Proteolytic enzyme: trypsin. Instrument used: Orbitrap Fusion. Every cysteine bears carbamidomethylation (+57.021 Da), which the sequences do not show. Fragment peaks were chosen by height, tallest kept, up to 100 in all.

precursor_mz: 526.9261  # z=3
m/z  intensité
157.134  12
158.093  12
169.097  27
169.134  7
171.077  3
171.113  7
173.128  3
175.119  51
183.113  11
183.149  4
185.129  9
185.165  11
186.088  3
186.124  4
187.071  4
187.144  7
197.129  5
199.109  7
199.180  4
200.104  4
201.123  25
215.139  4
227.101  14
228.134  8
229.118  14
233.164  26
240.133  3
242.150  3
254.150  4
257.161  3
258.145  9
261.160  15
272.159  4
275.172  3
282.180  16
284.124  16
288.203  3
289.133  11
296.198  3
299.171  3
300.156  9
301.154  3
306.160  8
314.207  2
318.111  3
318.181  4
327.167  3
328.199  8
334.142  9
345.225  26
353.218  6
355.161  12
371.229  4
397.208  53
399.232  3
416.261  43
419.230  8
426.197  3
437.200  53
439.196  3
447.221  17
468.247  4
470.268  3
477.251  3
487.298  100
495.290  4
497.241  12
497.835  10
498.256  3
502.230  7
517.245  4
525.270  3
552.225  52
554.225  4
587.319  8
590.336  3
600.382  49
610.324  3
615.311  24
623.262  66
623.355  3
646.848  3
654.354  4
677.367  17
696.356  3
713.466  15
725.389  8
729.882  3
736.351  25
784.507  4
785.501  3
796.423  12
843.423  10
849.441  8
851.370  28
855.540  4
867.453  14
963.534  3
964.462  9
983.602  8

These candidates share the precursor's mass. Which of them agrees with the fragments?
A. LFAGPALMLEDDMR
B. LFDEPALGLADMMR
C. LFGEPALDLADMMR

C
For the b and y ions, the match counts are 3 for A, 8 for B and 14 for C.

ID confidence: 0.99
Fragment annotation: {"y1": 175.12, "y2": 306.16, "y3": 437.20, "y4": 552.23, "y5": 623.26, "y6": 736.35, "y7": 851.37, "y7 2+": 426.20, "y8": 964.46, "b2": 261.16, "b3": 318.18, "b4": 447.22, "b6": 615.31, "b8": 843.42, "y1-NH3": 158.09, "y2-NH3": 289.13, "a2": 233.16, "a4": 419.23, "a6": 587.32, "int(PAL)": 282.18, "int(GEP)": 284.12, "int(ALD)": 300.16, "int(ADM)": 318.11, "int(FGE)": 334.14, "int(GEPA)": 355.16, "int(PALD)": 397.21}
Likely co-fragmented peptide: VGLTPEGAAALIAAGLR, 3+, precursor 527.31. Ions: y2 288.20, y3 345.23, b4 371.23, y4 416.26, y5 487.30, y6 600.38, y7 713.47, y8 784.51, b9 796.42, y9 855.54, b10 867.45, y11 983.60